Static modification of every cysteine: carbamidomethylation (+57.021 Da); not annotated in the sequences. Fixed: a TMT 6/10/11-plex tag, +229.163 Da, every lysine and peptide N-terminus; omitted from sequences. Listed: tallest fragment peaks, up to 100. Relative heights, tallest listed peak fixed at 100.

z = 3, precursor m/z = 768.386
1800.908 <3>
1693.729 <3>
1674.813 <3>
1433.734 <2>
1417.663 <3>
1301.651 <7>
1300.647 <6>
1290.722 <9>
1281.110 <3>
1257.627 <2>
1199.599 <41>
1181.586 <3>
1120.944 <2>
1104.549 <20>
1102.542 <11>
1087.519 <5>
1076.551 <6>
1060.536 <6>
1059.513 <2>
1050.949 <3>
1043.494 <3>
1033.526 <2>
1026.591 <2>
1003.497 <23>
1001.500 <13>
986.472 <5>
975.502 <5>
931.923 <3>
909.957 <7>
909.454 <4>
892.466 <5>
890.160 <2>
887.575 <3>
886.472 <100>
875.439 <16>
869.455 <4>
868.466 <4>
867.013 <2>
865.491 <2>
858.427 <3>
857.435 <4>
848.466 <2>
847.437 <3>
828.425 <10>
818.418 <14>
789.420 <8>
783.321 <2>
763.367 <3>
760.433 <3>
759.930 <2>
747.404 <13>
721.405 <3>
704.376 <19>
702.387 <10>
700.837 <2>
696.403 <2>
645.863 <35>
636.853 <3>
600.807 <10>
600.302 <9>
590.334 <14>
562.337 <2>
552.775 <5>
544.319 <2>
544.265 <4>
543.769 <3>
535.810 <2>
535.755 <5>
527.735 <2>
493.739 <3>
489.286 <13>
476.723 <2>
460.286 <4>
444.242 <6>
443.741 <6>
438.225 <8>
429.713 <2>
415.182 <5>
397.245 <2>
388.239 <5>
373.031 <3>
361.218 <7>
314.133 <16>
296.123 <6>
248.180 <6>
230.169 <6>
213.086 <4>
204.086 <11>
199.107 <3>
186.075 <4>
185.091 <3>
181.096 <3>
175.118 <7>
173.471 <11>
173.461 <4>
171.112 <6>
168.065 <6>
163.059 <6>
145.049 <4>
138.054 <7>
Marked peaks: {"171.112": "internal-TP-CO", "175.118": "y1", "181.096": "internal-TP-H2O", "185.091": "internal-PS", "199.107": "internal-TP", "213.086": "internal-DP", "230.169": "cleaved tag", "296.123": "internal-PTD-H2O", "314.133": "internal-PTD", "361.218": "y3", "388.239": "b2", "415.182": "internal-TPTD", "443.741": "y9²⁺", "444.242": "y9²⁺ iso1", "460.286": "y4", "489.286": "b3", "562.337": "a4", "590.334": "b4", "600.302": "y12²⁺", "600.807": "y12²⁺ iso1", "702.387": "y7", "704.376": "b5", "789.420": "y8", "818.418": "b6", "857.435": "b7-H2O", "868.466": "y9-H2O", "875.439": "b7", "886.472": "y9", "975.502": "a8", "986.472": "b8-NH3", "1001.500": "y10", "1003.497": "b8", "1076.551": "a9", "1087.519": "b9-NH3", "1102.542": "y11", "1104.549": "b9", "1181.586": "y12-H2O", "1199.599": "y12", "1300.647": "y13", "1301.651": "y13 iso1", "1417.663": "b12"}
Proposed sequence: GTTTNNGQTPTDPSGGQVSVR
Conf.: very high
Formula: C90[13C]4H156N29[15N]O37; Calculated monoisotopic mass: 2302.1352 Da; Bond coverage: 16 of 20; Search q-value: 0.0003; Protein: Pumilio domain-containing protein (CTHT_0002090, G0RZ87); Location: 912-932; Stretches of unproven order: G1-T2, G15-Q17, S19-V20

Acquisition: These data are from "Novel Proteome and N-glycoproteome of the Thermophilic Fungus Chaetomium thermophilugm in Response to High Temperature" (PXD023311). The sample is from Thermochaetoides thermophila. Recorded for this sample: strain: CGMCC 3.17990; material: mycelium; medium: CCM medium; time: 3 days growth; temperature: 30, 50 and 55 °C mixed in one TMT set; fraction: 13. The peptides come from proteins digested with trypsin. Instrument and fragmentation method: Q Exactive Plus, HCD.